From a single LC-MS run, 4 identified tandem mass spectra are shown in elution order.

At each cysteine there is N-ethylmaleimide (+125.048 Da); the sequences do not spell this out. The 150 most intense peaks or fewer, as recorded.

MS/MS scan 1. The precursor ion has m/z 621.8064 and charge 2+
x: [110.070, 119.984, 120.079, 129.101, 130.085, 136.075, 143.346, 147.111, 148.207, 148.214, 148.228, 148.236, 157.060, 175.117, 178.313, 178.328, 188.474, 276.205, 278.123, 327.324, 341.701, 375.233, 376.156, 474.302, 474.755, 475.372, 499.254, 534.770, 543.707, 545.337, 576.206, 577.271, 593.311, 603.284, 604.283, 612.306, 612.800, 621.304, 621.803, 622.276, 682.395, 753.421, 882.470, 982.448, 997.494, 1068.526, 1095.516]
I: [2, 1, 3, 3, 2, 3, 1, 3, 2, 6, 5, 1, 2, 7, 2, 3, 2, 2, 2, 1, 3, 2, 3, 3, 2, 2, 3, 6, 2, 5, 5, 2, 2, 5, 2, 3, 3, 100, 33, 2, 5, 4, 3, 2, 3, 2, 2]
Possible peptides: {"SSADEAHAVLSR": 0.99}
Calculated mass: 1241.6000 Da
Mass error: -1.4 ppm
Intensity explained: 34%
Neutral mass: 1241.598 Da
Termini: one end was not made by the enzyme
Residues whose order the peaks leave open: L10-S11
Identified fragments:
621.803,prec^2
175.117,y1
534.770,y10^2
682.395,y6
545.337,y5
753.421,y7
612.800,prec-H2O^2
997.494,y9
341.701,y6^2
499.254,y9^2
376.156,b8-H2O^2
882.470,y8
474.302,y4
110.070,immonium H
375.233,y3
1068.526,y10
157.060,b2-H2O

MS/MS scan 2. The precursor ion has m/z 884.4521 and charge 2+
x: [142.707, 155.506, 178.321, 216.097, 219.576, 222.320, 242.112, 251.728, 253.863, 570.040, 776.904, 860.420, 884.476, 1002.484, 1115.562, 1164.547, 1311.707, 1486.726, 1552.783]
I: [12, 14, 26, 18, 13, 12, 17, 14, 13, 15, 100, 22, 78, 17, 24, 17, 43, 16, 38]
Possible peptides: {"SQPGSPVLAAQGSSRPGTA": 0.90}
Calculated mass: 1766.8911 Da
Mass error: -0.8 ppm
Intensity explained: 55%
Neutral mass: 1766.890 Da
Termini: one end was not made by the enzyme
Residues whose order the peaks leave open: S1-Q2, P3-S5, P6-V7, Q11-A19
Identified fragments:
776.904,y17^2
1311.707,y14
1552.783,y17
1115.562,y12
860.420,y9
216.097,b2
1002.484,y11
242.112,int. PGS

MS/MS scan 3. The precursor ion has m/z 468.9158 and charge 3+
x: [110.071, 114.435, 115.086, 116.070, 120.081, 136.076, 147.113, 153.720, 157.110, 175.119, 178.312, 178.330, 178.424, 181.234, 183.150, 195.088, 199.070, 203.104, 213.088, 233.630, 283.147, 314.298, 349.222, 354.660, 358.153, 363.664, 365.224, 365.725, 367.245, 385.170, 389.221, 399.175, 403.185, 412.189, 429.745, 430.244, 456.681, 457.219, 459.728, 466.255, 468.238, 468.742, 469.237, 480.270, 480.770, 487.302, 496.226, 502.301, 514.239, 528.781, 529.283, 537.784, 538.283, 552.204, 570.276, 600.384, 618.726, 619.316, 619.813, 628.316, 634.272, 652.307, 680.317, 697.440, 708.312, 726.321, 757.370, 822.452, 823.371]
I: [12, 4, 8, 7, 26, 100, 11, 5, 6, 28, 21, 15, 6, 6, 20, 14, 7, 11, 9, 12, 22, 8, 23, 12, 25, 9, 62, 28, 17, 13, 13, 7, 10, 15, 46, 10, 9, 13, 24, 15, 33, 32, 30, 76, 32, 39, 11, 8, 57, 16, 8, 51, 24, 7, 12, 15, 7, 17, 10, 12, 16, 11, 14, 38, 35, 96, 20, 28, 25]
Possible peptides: {"RQGDGPD[Dehydrated]PIAQLR": 0.85}
Calculated mass: 1403.7270 Da
Mass error: -1.0 ppm
Intensity explained: 24%
Neutral mass: 1403.726 Da
Residues whose order the peaks leave open: R1-D4, P6-D7, A10-L12
Identified fragments:
514.239,b5
487.302,y4
697.440,y6
708.312,b7
175.119,y1
459.728,b9^2
349.222,y6^2
600.384,y5
466.255,y9-NH3^2
680.317,a7
457.219,b4
389.221,y7-NH3^2
354.660,b7^2
496.226,b5-H2O
403.185,b8^2
157.110,y1-H2O

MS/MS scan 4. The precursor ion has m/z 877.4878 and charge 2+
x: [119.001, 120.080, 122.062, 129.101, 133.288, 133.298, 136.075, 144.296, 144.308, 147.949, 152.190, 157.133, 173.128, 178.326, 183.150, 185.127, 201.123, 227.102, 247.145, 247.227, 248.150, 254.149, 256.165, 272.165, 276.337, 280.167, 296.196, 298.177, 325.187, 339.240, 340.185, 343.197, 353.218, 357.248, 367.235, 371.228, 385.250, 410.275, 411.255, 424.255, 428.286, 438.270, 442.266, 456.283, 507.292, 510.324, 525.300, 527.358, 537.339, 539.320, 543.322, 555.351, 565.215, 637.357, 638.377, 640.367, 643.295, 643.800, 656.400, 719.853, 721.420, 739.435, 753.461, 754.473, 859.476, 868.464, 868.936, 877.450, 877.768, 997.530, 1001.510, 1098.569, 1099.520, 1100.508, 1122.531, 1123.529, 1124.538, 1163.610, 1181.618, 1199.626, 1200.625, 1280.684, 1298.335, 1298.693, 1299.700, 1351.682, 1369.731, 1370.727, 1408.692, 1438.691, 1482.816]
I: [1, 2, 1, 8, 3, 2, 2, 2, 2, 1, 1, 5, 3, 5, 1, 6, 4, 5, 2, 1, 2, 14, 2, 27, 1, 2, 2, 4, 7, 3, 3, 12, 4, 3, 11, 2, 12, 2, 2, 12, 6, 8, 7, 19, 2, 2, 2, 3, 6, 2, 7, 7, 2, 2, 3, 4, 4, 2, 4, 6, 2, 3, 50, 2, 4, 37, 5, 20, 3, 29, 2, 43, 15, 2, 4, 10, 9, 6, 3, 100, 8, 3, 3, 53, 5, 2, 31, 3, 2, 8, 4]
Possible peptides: {"ALSLAVTTEDPISALPR": 0.99}
Calculated mass: 1752.9622 Da
Mass error: -0.6 ppm
Intensity explained: 70%
Neutral mass: 1752.961 Da
Termini: one end was not made by the enzyme
Residues whose order the peaks leave open: A1-L2, E9-D10, P16-R17
Identified fragments:
1199.626,y11
1298.693,b13
753.461,y7
1098.569,b11
868.464,b9-H2O
1369.731,b14
997.530,y9
272.165,b3
456.283,b5
254.149,b3-H2O
385.250,b4
367.235,b4-H2O
438.270,b5-H2O
1200.625,y11 13C
543.322,y5
555.351,b6
185.127,b2
537.339,b6-H2O
428.286,a5
157.133,a2
1299.700,b13 13C
298.177,int. PIS
1482.816,b15
201.123,int. LS
656.400,b7
1181.618,y11-H2O
1280.684,b13-H2O
357.248,a4
527.358,a6
739.435,b8-H2O
173.128,int. LS-CO
1370.727,b14 13C
638.377,b7-H2O
371.228,int. SLAV
1001.510,b10
280.167,int. PIS-H2O

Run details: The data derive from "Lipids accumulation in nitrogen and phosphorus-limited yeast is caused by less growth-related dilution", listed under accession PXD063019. The study's record names Yarrowia lipolytica and Rhodotorula toruloides. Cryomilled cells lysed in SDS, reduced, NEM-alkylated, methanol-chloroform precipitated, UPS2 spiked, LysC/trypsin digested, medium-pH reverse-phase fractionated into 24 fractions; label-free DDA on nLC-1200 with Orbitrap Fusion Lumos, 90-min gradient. Sample conditions: strain: IFO0880; material: cells; method: label-free data-dependent acquisition, Orbitrap Fusion Lumos. The peptides come from proteins digested with trypsin. Precursor fragmentation: HCD.